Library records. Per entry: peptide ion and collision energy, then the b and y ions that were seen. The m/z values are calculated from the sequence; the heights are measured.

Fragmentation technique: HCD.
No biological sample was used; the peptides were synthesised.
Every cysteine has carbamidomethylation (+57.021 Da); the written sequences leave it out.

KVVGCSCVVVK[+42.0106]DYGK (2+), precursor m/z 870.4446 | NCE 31
147.113 17 y1
204.134 61 y2
228.171 16 b2
327.239 37 b3
367.198 93 y3
482.225 50 y4
544.291 9 b5
652.330 100 y5
751.398 78 y6
850.467 59 y7
890.422 29 b8
949.535 29 y8
989.491 66 b9
1088.559 39 b10
1109.566 14 y9
1196.598 64 y10
1258.665 12 b11
1356.629 29 y11
1373.692 34 b12
1413.650 84 y12
1512.719 46 y13
1611.787 13 y14

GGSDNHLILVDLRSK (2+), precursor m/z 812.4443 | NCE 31
147.113 3 y1
503.330 100 y4
568.211 32 b6
597.372 15 y10^2
618.357 25 y5
654.393 11 y11^2
681.295 52 b7
695.875 5 b13^2
717.425 24 y6
739.392 4 b14^2
755.423 4 y13^2
794.379 49 b8
830.509 60 y7
907.463 21 b9
943.594 78 y8
1006.532 15 b10
1056.678 50 y9
1121.559 31 b11
1193.736 8 y10

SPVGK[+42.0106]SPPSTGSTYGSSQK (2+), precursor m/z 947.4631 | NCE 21
147.113 2 y1
284.160 2 b3
341.182 2 b4
362.203 2 y3
506.257 5 y5
511.287 30 b5
598.320 64 b6
648.807 11 y13^2
669.320 2 y6
692.323 2 y14^2
777.376 1 y15^2
805.886 19 y16^2
855.421 13 y17^2
857.400 1 y8
879.457 2 b9
903.947 5 y18^2
914.421 9 y9
980.505 6 b10
1015.469 2 y10
1102.501 2 y11
1124.558 2 b12
1199.554 6 y12
1296.607 100 y13
1383.639 39 y14
1388.669 2 b14
1532.723 2 b16
1610.766 4 y16

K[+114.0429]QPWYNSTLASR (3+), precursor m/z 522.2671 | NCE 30
175.119 22 y1
262.151 16 y2
333.188 69 y3
371.204 39 b2
446.272 100 y4
547.320 51 y5
597.799 21 y10^2
634.352 47 y6
654.336 32 b4
748.395 54 y7
817.399 21 b5
911.458 17 y8

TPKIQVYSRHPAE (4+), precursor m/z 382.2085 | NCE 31
148.060 69 y1
199.108 7 b2
219.098 26 y2
316.150 100 y3
327.203 10 b3
348.675 6 y6^2
404.228 19 b10^3
430.206 14 y7^2
440.287 4 b4
443.242 7 y11^3
453.209 3 y4
475.593 76 y12^3
479.741 16 y8^2
537.309 21 b9^2
543.770 14 y9^2
568.345 14 b5
600.312 40 y10^2
605.838 27 b10^2
609.310 4 y5
664.359 56 y11^2
667.414 6 b6
696.342 31 y6
859.406 41 y7
958.474 23 y8
1086.533 10 y9

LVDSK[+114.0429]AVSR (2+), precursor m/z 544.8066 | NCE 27
175.119 4 y1
213.160 26 b2
262.151 12 y2
328.187 8 b3
361.219 6 y3
381.217 5 y6^2
432.257 15 y4
438.730 26 y7^2
488.265 15 y8^2
657.357 2 b5
674.394 6 y5
728.394 3 b6
761.426 18 y6
827.462 5 b7
876.453 100 y7
914.494 2 b8
975.522 7 y8

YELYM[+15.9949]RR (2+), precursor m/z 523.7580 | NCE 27
175.119 27 y1
293.113 59 b2
321.163 4 y4^2
331.220 3 y2
377.705 100 y5^2
406.197 16 b3
442.226 6 y6^2
478.255 43 y3
569.261 1 b4
641.319 4 y4
754.403 4 y5
872.397 10 b6

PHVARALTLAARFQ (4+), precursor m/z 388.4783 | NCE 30
147.076 40 y1
235.119 42 b2
281.166 3 b5^2
294.145 12 y2
296.664 3 y5^2
316.685 13 b6^2
334.187 4 b3
373.227 37 b7^2
405.224 2 b4
419.923 4 b12^3
423.751 64 b8^2
450.246 20 y3
480.293 11 b9^2
521.283 100 y4
592.320 75 y5
632.363 4 b6
705.404 5 y6
745.447 8 b7
846.494 9 b8

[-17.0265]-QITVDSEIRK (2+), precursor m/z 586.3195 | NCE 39
147.113 2 y1
225.123 6 b2
303.214 8 y2
316.690 4 y5^2
326.171 36 b3
374.203 6 y6^2
416.298 23 y3
423.738 6 y7^2
425.239 2 b4
474.261 4 y8^2
545.341 8 y4
632.373 49 y5
747.400 100 y6
846.468 22 y7
947.516 9 y8

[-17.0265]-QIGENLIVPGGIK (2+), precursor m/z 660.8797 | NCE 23
147.113 4 y1
225.123 2 b2
260.197 1 y2
374.240 2 y4
411.187 7 b4
455.790 1 y9^2
471.293 100 y5
525.230 24 b5
548.822 1 y11^2
570.361 70 y6
638.314 85 b6
683.445 59 y7
751.398 31 b7
796.529 18 y8
850.467 8 b8
910.572 16 y9

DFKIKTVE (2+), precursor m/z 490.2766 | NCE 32
148.060 89 y1
247.129 31 y2
263.103 14 b2
348.177 12 y3
359.229 44 y6^2
367.216 10 b6^2
391.198 13 b3
416.750 12 b7^2
432.763 64 y7^2
476.271 50 y4
504.282 42 b4
589.356 98 y5
632.377 10 b5
717.451 100 y6
733.424 15 b6
832.493 10 b7